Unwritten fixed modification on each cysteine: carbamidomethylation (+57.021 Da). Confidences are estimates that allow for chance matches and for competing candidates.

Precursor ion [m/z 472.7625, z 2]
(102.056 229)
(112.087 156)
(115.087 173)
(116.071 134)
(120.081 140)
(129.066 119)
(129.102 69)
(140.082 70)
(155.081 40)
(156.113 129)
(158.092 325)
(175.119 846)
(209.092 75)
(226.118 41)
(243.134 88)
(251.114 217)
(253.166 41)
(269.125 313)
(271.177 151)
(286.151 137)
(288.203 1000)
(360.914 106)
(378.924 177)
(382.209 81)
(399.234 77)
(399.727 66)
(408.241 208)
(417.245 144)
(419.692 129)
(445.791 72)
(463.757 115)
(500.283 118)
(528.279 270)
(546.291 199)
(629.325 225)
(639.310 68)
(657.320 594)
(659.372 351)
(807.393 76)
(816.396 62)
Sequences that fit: {"ERIEEIR": "90%"}
Modified residues: none
Monoisotopic mass: 943.5087 Da
Matched intensity: 76%
Neutral mass: 943.510 Da
Order not shown by the fragments: none
Ions assigned: {"y1 +R": 175.119, "y2 +I": 288.203, "y3 +E": 417.245, "y4 +E": 546.291, "y5 +I": 659.372, "y6++ +R": 408.241, "b2 +ER": 286.151, "b3 +I": 399.234, "b4 +E": 528.279, "b5 +E": 657.320, "y1-NH3": 158.092, "y2-NH3": 271.177, "y6-NH3++": 399.727, "b2-NH3": 269.125, "b3-NH3": 382.209, "b5-H2O": 639.310, "a1": 102.056, "a4": 500.283, "a5": 629.325, "p-H2O++": 463.757, "internal-IE": 243.134, "R-NH3 immonium": 112.087}

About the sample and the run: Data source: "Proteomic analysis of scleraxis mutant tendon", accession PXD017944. Sample source (organism): Mus musculus. Conditions of this sample: material: plantaris tendon; genotype: wild type; treatment: mechanical overload; time: 7 days overload; extract: 4 M guanidine-HCl soluble fraction. The peptides result from digestion with trypsin. Data acquired on Q Exactive.